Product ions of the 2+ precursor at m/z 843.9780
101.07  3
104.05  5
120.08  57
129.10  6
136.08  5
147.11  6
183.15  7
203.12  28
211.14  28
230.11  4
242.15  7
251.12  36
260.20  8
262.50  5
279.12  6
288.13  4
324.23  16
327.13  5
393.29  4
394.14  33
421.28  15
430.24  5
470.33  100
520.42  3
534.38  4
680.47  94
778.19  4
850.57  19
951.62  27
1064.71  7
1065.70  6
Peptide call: FMDASALTGIPLPLIK [confident]
Calculated monoisotopic mass: 1685.9426 Da; Precursor mass error: -0.7 ppm; Intensity explained: 85%; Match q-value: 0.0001; Taxon: Homo sapiens; Observed mass: 1685.941 Da
Ions assigned:
  104.05 imm M
  120.08 imm F
  129.10 y1-H2O
  147.11 y1
  183.15 internal-IP-CO
  211.14 internal-IP
  230.11 internal-ASA
  251.12 a2
  260.20 y2
  279.12 b2
  324.23 internal-IPL
  394.14 b3
  421.28 internal-IPLP
  470.33 y4
  680.47 y6
  850.57 y8
  951.62 y9
  1064.71 y10

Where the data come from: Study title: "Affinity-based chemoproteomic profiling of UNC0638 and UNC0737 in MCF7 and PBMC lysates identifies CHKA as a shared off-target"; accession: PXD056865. Sample: Homo sapiens. Conditions of this sample: strain: MCF7; material: whole cell lysate; extract: affinity pull-down on immobilised UNC0965 (biotinylated UNC0638). Proteins were cut into peptides with trypsin. MS/MS acquired on Q Exactive. The peak lists were processed by MaxQuant, which moves fragments of known charge to their 1+ m/z.